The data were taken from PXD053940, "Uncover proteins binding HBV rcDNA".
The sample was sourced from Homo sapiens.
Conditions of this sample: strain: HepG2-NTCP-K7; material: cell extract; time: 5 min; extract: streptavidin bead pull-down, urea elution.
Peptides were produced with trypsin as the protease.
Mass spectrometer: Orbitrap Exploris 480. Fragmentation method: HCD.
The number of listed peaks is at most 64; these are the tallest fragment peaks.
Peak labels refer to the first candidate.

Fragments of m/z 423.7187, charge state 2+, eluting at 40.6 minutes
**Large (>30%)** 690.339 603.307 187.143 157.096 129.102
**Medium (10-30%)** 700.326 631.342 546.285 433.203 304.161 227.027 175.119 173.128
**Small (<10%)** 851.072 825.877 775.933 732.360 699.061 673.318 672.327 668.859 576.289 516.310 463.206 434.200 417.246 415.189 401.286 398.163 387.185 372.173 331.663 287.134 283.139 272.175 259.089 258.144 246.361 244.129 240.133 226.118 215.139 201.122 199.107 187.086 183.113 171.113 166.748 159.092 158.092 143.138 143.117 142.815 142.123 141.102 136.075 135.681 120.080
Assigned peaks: 175.119 is y1+ +R | 304.161 is y2+ +E | 433.203 is y3+ +E | 546.285 is y4+ +I | 603.307 is y5+ +G | 690.339 is y6+ +S | 157.096 is b1+ +[Carbamyl]-L | 244.129 is b2+ +S | 158.092 is y1-NH3+ | 287.134 is y2-NH3+ | 415.189 is y3-H2O+ | 673.318 is y6-NH3+ | 226.118 is b2-H2O+ | 283.139 is b3-H2O+ | 129.102 is a1+ | 143.117 is internal GI-CO | 171.113 is internal GI | 240.133 is internal SGI-H2O | 258.144 is internal SGI | 259.089 is internal EE | 372.173 is internal IEE | 387.185 is internal SGIE
Match: [Carbamyl]-LSGIEER
Posterior probability: 90%
Runners-up: none in contention
Elemental formula: C34H59N11O14
Monoisotopic mass: 845.4243 Da
Bonds covered: 6 of 6
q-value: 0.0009
From protein: Spectrin beta chain, non-erythrocytic 1 (SPTBN1, Q01082)
Location: 824-830
Protein's organism: Homo sapiens
Observed mass: 845.423 Da